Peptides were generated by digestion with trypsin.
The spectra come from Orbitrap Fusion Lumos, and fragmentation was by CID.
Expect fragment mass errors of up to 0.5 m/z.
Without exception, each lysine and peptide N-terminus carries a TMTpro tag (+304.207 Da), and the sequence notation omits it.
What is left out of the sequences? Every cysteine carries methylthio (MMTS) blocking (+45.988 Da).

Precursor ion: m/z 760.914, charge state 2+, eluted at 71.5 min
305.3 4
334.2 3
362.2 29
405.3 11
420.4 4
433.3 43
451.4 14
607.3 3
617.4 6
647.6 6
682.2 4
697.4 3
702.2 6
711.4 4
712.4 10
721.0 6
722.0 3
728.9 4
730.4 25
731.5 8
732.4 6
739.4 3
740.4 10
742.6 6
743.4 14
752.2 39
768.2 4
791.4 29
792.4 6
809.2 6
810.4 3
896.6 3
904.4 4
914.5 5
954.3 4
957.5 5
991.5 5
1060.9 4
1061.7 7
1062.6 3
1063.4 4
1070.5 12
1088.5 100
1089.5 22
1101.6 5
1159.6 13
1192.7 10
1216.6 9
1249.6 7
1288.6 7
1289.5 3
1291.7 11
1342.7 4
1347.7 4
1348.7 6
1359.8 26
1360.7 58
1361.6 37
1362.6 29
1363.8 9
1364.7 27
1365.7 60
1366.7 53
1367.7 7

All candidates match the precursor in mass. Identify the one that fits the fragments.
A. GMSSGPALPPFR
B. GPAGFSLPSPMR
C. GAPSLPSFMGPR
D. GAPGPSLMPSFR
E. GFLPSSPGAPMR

C = GAPSLPSFMGPR.

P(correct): 99%
Annotation: 607.3 y5, 791.4 y7, 904.4 y8, 991.5 y9, 1088.5 y10, 1159.6 y11, 362.2 b1, 433.3 b2, 617.4 b4, 730.4 b5, 914.5 b7, 1061.7 b8, 1192.7 b9, 1249.6 b10, 1070.5 y10-H2O, 712.4 b5-H2O, 896.6 b7-H2O, 334.2 a1, 405.3 a2, 752.2 prec-H2O(2+), 731.5 b5 iso1, 792.4 y7 iso1, 1062.6 b8 iso1, 1089.5 y10 iso1